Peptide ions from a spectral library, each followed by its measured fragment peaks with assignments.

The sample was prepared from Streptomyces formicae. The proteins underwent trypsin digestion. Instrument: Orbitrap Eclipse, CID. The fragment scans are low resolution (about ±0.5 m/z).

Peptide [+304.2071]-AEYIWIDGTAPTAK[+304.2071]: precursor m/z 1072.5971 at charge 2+
451.36 193 y1
505.26 113 b2
522.33 88 y2
668.41 303 b3
720.50 999 y4
721.42 65 y4 13C
781.46 617 b4
791.49 283 y5
931.53 65 y7-18
934.44 87
949.56 913 y7
950.61 98 y7 13C
967.47 446 b5
1020.03 104
1046.51 124 y8-18
1050.57 67
1054.50 95
1080.59 228 b6
1177.69 279 y9
1195.67 879 b7
1196.67 110 b7 13C
1252.61 100 b8
1335.65 95 b9-18
1353.67 327 b9
1363.73 609 y10
1364.64 103 y10 13C
1396.75 66 a10
1406.73 433 b10-18
1407.65 83 b10-18 13C
1424.70 515 b10
1476.82 155 y11
1639.82 122 y12
1693.71 99 b13
1768.85 81 y13
1983.03 140
1983.94 188
1984.97 75
1985.96 96
1986.99 68
1989.97 68
Match confidence: 99%

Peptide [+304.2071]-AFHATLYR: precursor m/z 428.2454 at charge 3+
316.63 95
317.13 113
318.85 58
330.62 653 b3^2
331.13 404
331.63 77
338.14 54 y2
352.19 40
366.16 294 b4^2
366.73 185
376.27 49 b1
380.61 74
381.14 82 y6^2
407.20 55
407.70 90 b5-18^2
408.24 68
410.28 40
413.17 74
413.56 40
413.99 69
416.69 90 b5^2
417.72 51
419.27 58
419.78 103
422.14 362
422.60 999 precursor-18^3
451.24 141 y3
452.27 40 y3 13C
464.84 45
523.31 447 b2
524.27 157 b2 13C
552.31 331 y4
553.31 294
562.23 48
563.42 65
564.00 49
564.57 58
623.37 371 y5
624.32 296
625.31 56
Match confidence: 99%

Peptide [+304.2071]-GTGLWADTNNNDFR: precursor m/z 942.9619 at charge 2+
322.17 340 y2
520.30 74 b3
605.42 92 a4
633.45 217 b4
819.46 277 b5
880.45 999 y7
881.42 139 y7 13C
890.53 253 b6
921.01 118
924.90 120
925.41 237
925.93 90
933.93 183 precursor-18^2
934.40 109
995.44 196 y8
1005.59 977 b7
1006.52 96 b7 13C
1066.52 286 y9
1106.56 70 b8
1252.54 298 y10
1334.70 65 b10
1422.62 134 y12
1448.68 67 b11
1523.69 132 y13
1545.66 86 b12-18
1546.69 148 b12-17
1563.76 977 b12
1564.73 145 b12 13C
1655.73 75
1710.84 94 b13
1712.79 74
1723.72 86
1724.81 435
1725.82 197
1726.80 149
1727.85 256
1728.84 227
1729.82 471
1730.76 321
1731.77 64
Match confidence: 99%